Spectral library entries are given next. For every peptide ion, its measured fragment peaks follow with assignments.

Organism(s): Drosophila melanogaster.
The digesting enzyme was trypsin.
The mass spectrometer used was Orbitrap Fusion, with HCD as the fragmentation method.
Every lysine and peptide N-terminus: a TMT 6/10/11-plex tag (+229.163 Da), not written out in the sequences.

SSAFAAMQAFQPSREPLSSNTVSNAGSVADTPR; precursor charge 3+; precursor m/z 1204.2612
BEGIN PEAKS
120.081 ... 6 (imm. F)
175.119 ... 21 (y(1))
186.153 ... 5
230.170 ... 38 (cleaved tag)
255.144 ... 27 (y(2)-NH3)
260.105 ... 5 (int MQ)
272.171 ... 20 (y(2))
289.207 ... 9 (a(1))
312.166 ... 5
317.201 ... 19 (b(1))
329.192 ... 45
331.142 ... 5 (int AMQ)
355.208 ... 6 (y(3)-H2O)
356.192 ... 4 (y(3)-NH3)
373.218 ... 100 (y(3))
376.238 ... 9 (a(2))
382.710 ... 6
404.233 ... 19 (b(2))
447.275 ... 14 (a(3))
453.208 ... 7
471.218 ... 4 (y(4)-NH3)
475.270 ... 32 (b(3))
488.245 ... 6 (y(4))
547.777 ... 5
559.282 ... 5 (y(5))
594.343 ... 13 (a(4))
622.338 ... 37 (b(4))
665.381 ... 7 (a(5))
693.375 ... 41 (b(5))
764.412 ... 49 (b(6))
802.404 ... 6 (y(8))
855.936 ... 6
873.440 ... 8 (y(9))
895.452 ... 23 (b(7))
905.958 ... 6
906.457 ... 9
912.481 ... 5
919.953 ... 4 (b(15)(2+))
920.455 ... 9 (b(15)(2+)+i)
987.485 ... 6 (y(10))
1023.510 ... 20 (b(8))
1074.514 ... 12 (y(11))
1094.548 ... 19 (b(9))
1121.554 ... 5 (y(22)(2+))
1122.053 ... 10 (y(22)(2+)+i)
1169.572 ... 5
1189.918 ... 6
1190.253 ... 16
1198.588 ... 6 (precursor-NH3(3+))
1198.925 ... 15 (precursor-NH3(3+)+i)
1241.615 ... 9 (b(10))
1258.640 ... 5
1259.630 ... 5
1369.669 ... 11 (b(11))
1370.673 ... 15 (y(14)-H2O)
1424.687 ... 6 (b(26)-H2O(2+))
1460.205 ... 5
1562.738 ... 5 (y(16))
1569.254 ... 4
1620.283 ... 6
1648.796 ... 6
1727.825 ... 14
1772.874 ... 10 (y(18))
1773.873 ... 13 (y(18)+i)
END PEAKS
Match confidence: near certain

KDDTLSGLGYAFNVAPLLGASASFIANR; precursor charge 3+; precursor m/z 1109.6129
BEGIN PEAKS
120.081 ... 15 (imm. F)
136.076 ... 15 (imm. Y)
175.119 ... 19 (y(1))
183.149 ... 23 (int PL-CO)
211.144 ... 20 (int PL)
214.119 ... 9 (int NV)
230.170 ... 57 (cleaved tag)
262.118 ... 12 (int FN)
333.155 ... 8 (int AFN)
351.731 ... 12 (b(2)(2+))
376.275 ... 34
388.239 ... 10
409.244 ... 35 (b(3)(2+))
459.769 ... 10 (b(4)(2+))
473.328 ... 8
501.323 ... 16
502.313 ... 11
516.310 ... 12 (b(5)(2+))
559.826 ... 13 (b(6)(2+))
570.344 ... 8
576.392 ... 8
587.427 ... 11 (b(1))
588.336 ... 29 (b(7)(2+))
588.356 ... 33
588.839 ... 30 (b(7)(2+)+i)
630.882 ... 14
644.879 ... 42 (b(8)(2+))
673.390 ... 96 (b(9)(2+))
673.439 ... 11
683.429 ... 14
701.439 ... 36
702.455 ... 14 (b(2))
707.384 ... 9 (y(6))
740.924 ... 30
754.922 ... 60 (b(10)(2+))
755.423 ... 64 (b(10)(2+)+i)
790.440 ... 56 (b(11)(2+))
790.942 ... 70 (b(11)(2+)+i)
796.477 ... 11
817.482 ... 30 (b(3))
820.513 ... 9
848.508 ... 35
863.975 ... 14 (b(12)(2+))
864.475 ... 23 (b(12)(2+)+i)
865.451 ... 16 (y(8))
867.514 ... 9
898.987 ... 9
907.500 ... 8
920.996 ... 30 (b(13)(2+))
921.497 ... 38 (b(13)(2+)+i)
936.489 ... 13 (y(9))
970.532 ... 8 (b(14)(2+))
993.511 ... 50 (y(10))
1031.612 ... 17 (b(5))
1106.593 ... 33 (y(11))
1118.643 ... 10 (b(6))
1175.665 ... 12 (b(7))
1176.671 ... 12 (b(7)+i)
1288.751 ... 16 (b(8))
1316.731 ... 90 (y(13))
1317.733 ... 100 (y(13)+i)
1345.772 ... 15 (b(9))
1387.768 ... 42 (y(14))
1487.836 ... 8
END PEAKS
Match confidence: near certain

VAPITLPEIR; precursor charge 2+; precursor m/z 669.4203
BEGIN PEAKS
156.113 ... 3
158.092 ... 6 (y(1)-NH3)
173.149 ... 3
175.119 ... 45 (y(1))
176.159 ... 3
183.149 ... 6 (int PI-CO)
186.153 ... 4
188.159 ... 5
199.107 ... 6 (int PE-CO)
211.144 ... 6 (int PI)
227.102 ... 20 (int PE)
230.170 ... 100 (cleaved tag)
271.176 ... 14 (y(2)-NH3)
288.202 ... 94 (y(2))
294.180 ... 8 (int PIT-H2O)
301.243 ... 58 (a(1))
312.191 ... 11 (int PIT)
328.253 ... 6
329.238 ... 92 (b(1))
340.186 ... 12 (int LPE)
365.217 ... 5
372.280 ... 17 (a(2))
376.275 ... 6
383.228 ... 5 (int APIT)
400.275 ... 83 (b(2))
407.264 ... 4
425.275 ... 7 (int PITL)
454.265 ... 4
478.301 ... 3
479.260 ... 5
496.312 ... 4
497.271 ... 38 (y(4)-NH3)
497.328 ... 6 (b(3))
514.297 ... 23 (y(4))
557.348 ... 4
582.416 ... 9 (a(4))
586.375 ... 4
602.370 ... 6
610.354 ... 4 (y(5)-NH3)
610.411 ... 25 (b(4))
627.381 ... 9 (y(5))
647.406 ... 5
660.415 ... 4 (precursor-H2O(2+))
661.369 ... 10
667.433 ... 7
683.464 ... 4 (a(5))
693.448 ... 16 (b(5)-H2O)
711.459 ... 50 (b(5))
728.429 ... 15 (y(6))
780.517 ... 4
796.548 ... 9 (a(6))
806.532 ... 9 (b(6)-H2O)
824.543 ... 37 (b(6))
841.512 ... 8 (y(7))
921.541 ... 4 (y(8)-NH3)
938.565 ... 96 (y(8))
1009.602 ... 82 (y(9))
1022.643 ... 5 (a(8))
1050.637 ... 24 (b(8))
1108.670 ... 22
1165.691 ... 5
1179.707 ... 23
1180.706 ... 48
1182.714 ... 70
END PEAKS
Match confidence: near certain